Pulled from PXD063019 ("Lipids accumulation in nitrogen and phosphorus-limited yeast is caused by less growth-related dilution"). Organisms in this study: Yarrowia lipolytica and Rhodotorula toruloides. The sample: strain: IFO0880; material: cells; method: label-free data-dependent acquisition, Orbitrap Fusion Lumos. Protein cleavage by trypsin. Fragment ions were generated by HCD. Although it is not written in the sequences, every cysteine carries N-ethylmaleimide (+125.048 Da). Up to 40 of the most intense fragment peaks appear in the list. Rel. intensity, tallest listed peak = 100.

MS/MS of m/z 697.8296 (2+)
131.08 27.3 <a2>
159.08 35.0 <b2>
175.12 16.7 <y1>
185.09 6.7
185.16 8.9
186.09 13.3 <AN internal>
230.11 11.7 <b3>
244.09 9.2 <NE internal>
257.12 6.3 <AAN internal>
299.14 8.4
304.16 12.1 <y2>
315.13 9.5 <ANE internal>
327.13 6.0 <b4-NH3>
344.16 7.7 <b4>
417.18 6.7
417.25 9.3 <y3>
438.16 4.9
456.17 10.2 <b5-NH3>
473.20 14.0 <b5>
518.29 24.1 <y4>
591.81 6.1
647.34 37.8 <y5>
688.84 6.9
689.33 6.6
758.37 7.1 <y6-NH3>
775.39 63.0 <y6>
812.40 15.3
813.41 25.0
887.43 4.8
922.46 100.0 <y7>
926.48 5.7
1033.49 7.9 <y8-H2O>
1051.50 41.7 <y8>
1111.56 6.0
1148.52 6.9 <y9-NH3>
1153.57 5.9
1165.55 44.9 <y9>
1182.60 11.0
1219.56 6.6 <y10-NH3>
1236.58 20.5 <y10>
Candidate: SAANEFQETLER
How sure: 99%
PTMs: none; Elemental formula: C58H91N17O23; Explained intensity: 81%; Measured neutral mass: 1393.645 Da